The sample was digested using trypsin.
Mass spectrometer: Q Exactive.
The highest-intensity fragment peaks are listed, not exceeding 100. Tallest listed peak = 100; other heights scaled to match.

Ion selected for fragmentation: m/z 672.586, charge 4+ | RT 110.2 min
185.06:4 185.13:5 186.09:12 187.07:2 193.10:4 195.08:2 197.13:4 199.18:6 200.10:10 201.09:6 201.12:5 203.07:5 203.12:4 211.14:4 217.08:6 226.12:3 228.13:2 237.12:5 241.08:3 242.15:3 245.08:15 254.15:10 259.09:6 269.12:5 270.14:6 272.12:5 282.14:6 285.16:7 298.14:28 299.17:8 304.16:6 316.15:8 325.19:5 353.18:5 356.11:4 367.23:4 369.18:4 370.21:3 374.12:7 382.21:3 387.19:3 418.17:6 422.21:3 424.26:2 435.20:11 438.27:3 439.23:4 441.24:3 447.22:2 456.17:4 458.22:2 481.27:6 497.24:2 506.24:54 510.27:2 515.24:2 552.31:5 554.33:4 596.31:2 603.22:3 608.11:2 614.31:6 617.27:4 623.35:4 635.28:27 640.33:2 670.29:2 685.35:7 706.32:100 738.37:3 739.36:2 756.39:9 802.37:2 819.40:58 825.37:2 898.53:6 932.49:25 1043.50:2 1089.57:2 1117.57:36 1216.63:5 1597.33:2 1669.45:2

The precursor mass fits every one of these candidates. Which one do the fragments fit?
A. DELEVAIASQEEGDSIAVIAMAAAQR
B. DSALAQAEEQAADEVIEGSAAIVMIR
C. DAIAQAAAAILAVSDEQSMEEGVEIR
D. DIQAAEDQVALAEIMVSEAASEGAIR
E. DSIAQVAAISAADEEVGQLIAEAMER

E: DSIAQVAAISAADEEVGQLIAEAMER. A count of matched b and y ions gives 1 for A, 3 for B, 1 for C, 1 for D and 16 for E.

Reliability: 0.99
Fragment annotation:
185.06 b2-18
185.13 IA internal
186.09 GQ internal
187.07 AD internal
200.10 AQ internal
201.09 AE internal
201.12 SI internal
203.07 b2
217.08 DE-28 internal
228.13 QV internal
241.08 EE-18 internal
242.15 QL internal
245.08 DE internal
259.09 EE internal
272.12 AEA internal
285.16 VGQ internal
298.14 b3-18
299.17 AQV internal
304.16 y2
316.15 b3
356.11 DEE-18 internal
369.18 b4-18
370.21 AQVA internal
374.12 DEE internal
387.19 b4
418.17 y3-17
435.20 y3
506.24 y4
515.24 b5
596.31 b6-18
614.31 b6
617.27 y5-18
635.28 y5
685.35 b7
706.32 y6
738.37 b8-18
739.36 b8-17
756.39 b8
819.40 y7
932.49 y8
1117.57 y10
1216.63 y11